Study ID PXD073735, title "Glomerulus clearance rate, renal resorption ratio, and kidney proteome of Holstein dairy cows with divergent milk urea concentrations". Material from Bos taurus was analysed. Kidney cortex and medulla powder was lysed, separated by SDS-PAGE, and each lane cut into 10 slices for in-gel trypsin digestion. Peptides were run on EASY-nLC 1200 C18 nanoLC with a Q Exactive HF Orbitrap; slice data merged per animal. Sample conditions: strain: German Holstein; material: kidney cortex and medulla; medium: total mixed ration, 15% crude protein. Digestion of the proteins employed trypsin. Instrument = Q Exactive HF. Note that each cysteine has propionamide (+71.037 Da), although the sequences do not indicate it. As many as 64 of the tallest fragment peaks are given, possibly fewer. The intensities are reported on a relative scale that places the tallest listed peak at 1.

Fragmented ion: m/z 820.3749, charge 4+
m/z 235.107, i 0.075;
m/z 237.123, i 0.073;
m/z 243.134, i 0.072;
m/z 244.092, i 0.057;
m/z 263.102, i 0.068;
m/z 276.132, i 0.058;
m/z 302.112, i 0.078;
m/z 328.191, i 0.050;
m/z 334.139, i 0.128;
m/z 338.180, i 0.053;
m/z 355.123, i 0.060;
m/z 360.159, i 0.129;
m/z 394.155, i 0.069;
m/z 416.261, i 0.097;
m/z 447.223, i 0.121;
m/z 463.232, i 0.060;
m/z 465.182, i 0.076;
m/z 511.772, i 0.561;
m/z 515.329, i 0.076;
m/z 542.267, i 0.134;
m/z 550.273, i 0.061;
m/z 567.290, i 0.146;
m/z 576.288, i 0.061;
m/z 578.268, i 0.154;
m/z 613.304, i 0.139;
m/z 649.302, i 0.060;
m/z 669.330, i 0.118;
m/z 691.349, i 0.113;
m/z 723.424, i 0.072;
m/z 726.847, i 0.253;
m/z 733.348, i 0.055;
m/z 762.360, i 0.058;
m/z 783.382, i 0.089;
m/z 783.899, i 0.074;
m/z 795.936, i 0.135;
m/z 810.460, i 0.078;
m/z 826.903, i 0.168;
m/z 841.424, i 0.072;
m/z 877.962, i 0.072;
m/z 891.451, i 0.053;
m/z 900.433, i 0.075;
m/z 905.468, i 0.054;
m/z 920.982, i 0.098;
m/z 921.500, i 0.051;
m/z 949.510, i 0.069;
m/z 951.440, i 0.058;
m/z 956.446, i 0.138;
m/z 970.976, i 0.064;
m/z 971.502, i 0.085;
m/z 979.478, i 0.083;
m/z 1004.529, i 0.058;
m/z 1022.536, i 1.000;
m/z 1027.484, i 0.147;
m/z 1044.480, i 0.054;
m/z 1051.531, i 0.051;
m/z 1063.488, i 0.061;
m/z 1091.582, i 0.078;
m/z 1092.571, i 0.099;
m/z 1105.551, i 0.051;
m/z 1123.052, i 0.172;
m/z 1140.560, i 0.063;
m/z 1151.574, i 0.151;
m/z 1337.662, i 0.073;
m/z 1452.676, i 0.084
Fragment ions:
| m/z | ion |
|---|---|
| 235.107 | int(FS) |
| 243.134 | int(IE) |
| 244.092 | int(AGD) |
| 263.102 | int(DF) |
| 302.112 | int(DW) |
| 334.139 | int(DFA) |
| 360.159 | b3 |
| 416.261 | y3 |
| 447.223 | int(DFAI) |
| 465.182 | int(MDFA) |
| 511.772 | y9(2+) |
| 515.329 | y4 |
| 567.290 | y10-H2O(2+) |
| 576.288 | y10(2+) |
| 578.268 | b5 |
| 669.330 | y11(2+) |
| 691.349 | b6 |
| 723.424 | y6 |
| 726.847 | y12(2+) |
| 783.382 | y13(2+) |
| 810.460 | y7 |
| 826.903 | y14(2+) |
| 891.451 | y15-H2O(2+) |
| 900.433 | y15(2+) |
| 970.976 | y17-NH3(2+) |
| 979.478 | y17(2+) |
| 1004.529 | y9-H2O |
| 1022.536 | y9 |
| 1063.488 | b10 |
| 1151.574 | y10 |
| 1337.662 | y11 |
| 1452.676 | y12 |
Peptide call: LMDFAIEAGDEEGTFSLDWEPDSAHVQLR [90%]
Modified residues: none
Elemental formula: C144H212N36O50S
Calculated mass: 3277.4874 Da
Share of listed intensity explained: 64%
Backbone bonds with an ion: 16 of 28
Source protein: Cadherin-16 (CDH16, Q5E9G7)
Location: 485-513
Species: Bos taurus
Measured neutral mass: 3277.470 Da